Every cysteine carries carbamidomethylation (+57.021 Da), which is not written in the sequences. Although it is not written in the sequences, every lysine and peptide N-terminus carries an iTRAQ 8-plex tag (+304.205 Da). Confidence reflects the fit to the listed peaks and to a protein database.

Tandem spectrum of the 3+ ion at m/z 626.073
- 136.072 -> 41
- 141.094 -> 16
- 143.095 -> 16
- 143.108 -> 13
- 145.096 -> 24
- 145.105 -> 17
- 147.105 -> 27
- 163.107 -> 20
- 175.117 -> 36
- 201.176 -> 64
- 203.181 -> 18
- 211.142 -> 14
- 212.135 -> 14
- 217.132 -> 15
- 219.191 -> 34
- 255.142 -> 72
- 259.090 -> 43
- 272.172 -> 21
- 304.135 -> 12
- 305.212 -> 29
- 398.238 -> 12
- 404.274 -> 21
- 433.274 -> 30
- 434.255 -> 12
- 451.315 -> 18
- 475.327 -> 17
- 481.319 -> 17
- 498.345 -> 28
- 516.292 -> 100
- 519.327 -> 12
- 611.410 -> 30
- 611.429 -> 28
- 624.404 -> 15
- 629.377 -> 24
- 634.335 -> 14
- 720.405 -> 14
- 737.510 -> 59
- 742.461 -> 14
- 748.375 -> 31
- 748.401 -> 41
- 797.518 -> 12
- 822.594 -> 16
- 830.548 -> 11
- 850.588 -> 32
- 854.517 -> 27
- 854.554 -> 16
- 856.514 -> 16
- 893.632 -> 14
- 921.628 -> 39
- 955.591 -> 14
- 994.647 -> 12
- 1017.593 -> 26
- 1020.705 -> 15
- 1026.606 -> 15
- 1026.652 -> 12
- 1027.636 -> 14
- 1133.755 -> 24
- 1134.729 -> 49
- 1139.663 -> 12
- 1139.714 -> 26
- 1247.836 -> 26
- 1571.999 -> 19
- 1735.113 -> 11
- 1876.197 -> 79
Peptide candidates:
1. KLAVNLIPFPR: confident
Calculated mass: 1875.1919 Da
Intensity explained: 44%
Cleavages seen: 9 of 10
Observed mass: 1875.197 Da
Peak labels: 175.117 -> y(1) +R; 272.172 -> y(2) +P; 516.292 -> y(4) +PF; 629.377 -> y(5) +I; 742.461 -> y(6) +L; 856.514 -> y(7) +N; 955.591 -> y(8) +V; 1026.606 -> y(9) +A; 1139.714 -> y(10) +L; 737.510 -> b(1) +K; 850.588 -> b(2) +L; 921.628 -> b(3) +A; 1020.705 -> b(4) +V; 1134.729 -> b(5) +N; 1247.836 -> b(6) +L; 255.142 -> y(2)-NH3; 822.594 -> a(2); 893.632 -> a(3); 1876.197 -> p; 398.238 -> int. LAVN; 305.212 -> tag ion

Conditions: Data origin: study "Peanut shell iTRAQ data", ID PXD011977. Species of origin: Arachis hypogaea. Sample conditions: run type: fraction series; material: shell; extract: high-pH reversed-phase peptide fraction; itraq channels: mixed treatment conditions. Cleavage enzyme: trypsin. Instrument | TripleTOF 5600.